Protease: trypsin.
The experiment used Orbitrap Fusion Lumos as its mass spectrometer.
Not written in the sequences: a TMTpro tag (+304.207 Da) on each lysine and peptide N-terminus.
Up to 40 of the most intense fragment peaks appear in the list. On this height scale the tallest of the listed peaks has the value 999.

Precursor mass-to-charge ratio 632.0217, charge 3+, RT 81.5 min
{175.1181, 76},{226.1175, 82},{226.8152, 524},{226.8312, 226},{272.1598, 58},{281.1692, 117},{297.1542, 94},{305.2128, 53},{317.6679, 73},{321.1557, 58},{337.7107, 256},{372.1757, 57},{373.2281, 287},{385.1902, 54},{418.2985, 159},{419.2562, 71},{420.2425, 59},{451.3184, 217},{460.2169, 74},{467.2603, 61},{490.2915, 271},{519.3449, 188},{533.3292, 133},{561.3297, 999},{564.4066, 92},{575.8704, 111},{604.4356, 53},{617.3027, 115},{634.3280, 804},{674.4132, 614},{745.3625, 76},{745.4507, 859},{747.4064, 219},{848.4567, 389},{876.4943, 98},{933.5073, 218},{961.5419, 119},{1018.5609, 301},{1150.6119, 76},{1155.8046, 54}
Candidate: NAALAMGLTLPQAYR
Conf.: very strong
Elemental formula: C78[13C]7H141N21[15N]2O23S
Theoretical neutral mass: 1893.0467 Da
Precursor mass error: -1.8 ppm
Cleavages seen: 11 of 14
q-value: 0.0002
Observed mass: 1893.043 Da
Peak assignments: {"175.1181": "y1", "226.1175": "internal PQ", "272.1598": "internal GLT", "297.1542": "internal PQA", "305.2128": "intact tag", "317.6679": "y5++", "321.1557": "y2-NH3", "419.2562": "b1", "460.2169": "internal PQAY", "490.2915": "b2", "533.3292": "a3", "561.3297": "b3", "617.3027": "y5-NH3", "634.3280": "y5", "674.4132": "b4", "745.4507": "b5", "747.4064": "y6", "848.4567": "y7", "876.4943": "b6", "933.5073": "b7", "961.5419": "y8", "1018.5609": "y9"}